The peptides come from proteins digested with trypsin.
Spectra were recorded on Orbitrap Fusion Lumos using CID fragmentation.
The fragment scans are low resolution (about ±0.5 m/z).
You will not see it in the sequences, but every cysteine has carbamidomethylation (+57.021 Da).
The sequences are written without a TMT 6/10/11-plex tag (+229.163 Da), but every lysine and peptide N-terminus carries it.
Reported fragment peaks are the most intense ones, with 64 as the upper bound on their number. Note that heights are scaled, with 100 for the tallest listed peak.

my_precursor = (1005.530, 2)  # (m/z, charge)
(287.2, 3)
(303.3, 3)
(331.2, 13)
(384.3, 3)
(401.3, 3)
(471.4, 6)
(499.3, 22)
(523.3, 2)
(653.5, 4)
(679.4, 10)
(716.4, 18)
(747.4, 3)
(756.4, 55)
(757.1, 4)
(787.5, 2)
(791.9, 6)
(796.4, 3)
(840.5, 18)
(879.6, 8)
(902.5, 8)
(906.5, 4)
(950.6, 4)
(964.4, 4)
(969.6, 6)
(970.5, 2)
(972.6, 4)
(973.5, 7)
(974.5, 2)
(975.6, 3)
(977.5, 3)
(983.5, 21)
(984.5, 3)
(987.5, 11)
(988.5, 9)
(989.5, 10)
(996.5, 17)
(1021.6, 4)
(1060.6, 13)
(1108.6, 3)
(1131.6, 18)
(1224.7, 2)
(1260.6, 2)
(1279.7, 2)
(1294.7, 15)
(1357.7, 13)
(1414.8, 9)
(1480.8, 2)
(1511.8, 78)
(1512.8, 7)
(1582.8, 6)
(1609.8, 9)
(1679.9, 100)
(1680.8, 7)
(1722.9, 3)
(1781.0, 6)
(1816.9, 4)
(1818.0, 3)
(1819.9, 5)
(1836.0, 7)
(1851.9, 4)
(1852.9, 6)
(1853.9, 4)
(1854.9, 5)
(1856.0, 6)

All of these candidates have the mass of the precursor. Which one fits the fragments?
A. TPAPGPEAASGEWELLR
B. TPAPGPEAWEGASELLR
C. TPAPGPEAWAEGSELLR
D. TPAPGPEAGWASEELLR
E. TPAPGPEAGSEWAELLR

Select A (TPAPGPEAASGEWELLR).

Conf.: 99%
Labelled peaks: 303.3 -> a1 | 331.2 -> b1 | 384.3 -> y3-NH3 | 401.3 -> y3 | 471.4 -> a3 | 499.3 -> b3 | 653.5 -> b5 | 679.4 -> y12(2+) | 716.4 -> y5 | 747.4 -> y14-H2O(2+) | 756.4 -> y14(2+) | 791.9 -> y15(2+) | 840.5 -> y16(2+) | 879.6 -> b7 | 902.5 -> y7 | 950.6 -> b8 | 972.6 -> y8-NH3 | 989.5 -> y8 | 996.5 -> p-H2O(2+) | 1021.6 -> b9 | 1060.6 -> y9 | 1108.6 -> b10 | 1131.6 -> y10 | 1260.6 -> y11 | 1294.7 -> b12 | 1357.7 -> y12 | 1414.8 -> y13 | 1480.8 -> b13 | 1511.8 -> y14 | 1512.8 -> y14 isotope | 1582.8 -> y15 | 1609.8 -> b14 | 1679.9 -> y16 | 1680.8 -> y16 isotope | 1722.9 -> b15 | 1836.0 -> b16